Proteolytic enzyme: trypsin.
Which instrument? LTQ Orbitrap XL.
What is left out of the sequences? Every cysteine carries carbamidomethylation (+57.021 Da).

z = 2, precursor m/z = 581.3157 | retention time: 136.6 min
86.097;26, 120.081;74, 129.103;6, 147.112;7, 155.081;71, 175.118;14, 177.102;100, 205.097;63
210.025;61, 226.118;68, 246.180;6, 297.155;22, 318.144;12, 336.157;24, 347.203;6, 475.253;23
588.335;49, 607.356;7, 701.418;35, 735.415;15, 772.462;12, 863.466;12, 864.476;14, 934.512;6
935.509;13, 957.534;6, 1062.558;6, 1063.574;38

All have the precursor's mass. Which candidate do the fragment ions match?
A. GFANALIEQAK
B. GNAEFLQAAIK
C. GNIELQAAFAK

A, GFANALIEQAK. Number of matched b and y ions: 7 for A, 1 for B and 1 for C.

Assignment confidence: 99%
What each peak is: 177.102 a2, 120.081 imm(F), 205.097 b2, 588.335 y5, 701.418 y6, 86.097 imm(L/I), 475.253 y4, 772.462 y7, 147.112 y1, 129.103 y1-18, 957.534 y9